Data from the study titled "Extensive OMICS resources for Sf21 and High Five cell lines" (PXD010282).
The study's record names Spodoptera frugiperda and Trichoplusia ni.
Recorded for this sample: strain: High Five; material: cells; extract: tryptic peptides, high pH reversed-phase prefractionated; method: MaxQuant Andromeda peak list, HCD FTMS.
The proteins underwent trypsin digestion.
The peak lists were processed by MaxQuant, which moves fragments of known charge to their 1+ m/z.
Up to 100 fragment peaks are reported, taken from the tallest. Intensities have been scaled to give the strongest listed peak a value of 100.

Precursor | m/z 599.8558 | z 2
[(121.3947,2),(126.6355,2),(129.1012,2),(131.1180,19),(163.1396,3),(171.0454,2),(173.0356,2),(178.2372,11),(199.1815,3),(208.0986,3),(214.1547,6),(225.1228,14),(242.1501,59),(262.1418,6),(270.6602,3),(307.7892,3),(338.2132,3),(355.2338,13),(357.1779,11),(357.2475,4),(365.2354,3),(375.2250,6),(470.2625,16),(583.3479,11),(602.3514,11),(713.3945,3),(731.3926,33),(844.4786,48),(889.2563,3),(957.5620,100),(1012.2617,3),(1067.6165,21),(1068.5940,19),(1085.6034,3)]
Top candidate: IQILENILDK (uncertain, 50%); IQLIENLLDK (uncertain, 50%)
Annotation (top candidate):
  129.1012 y1-H2O
  214.1547 a2
  225.1228 b2-NH3
  242.1501 b2
  262.1418 y2
  355.2338 b3
  357.1779 int. LEN
  375.2250 y3
  470.2625 int. ILEN
  602.3514 y5
  731.3926 y6
  844.4786 y7
  957.5620 y8
  1067.6165 y9-H2O
  1068.5940 y9-NH3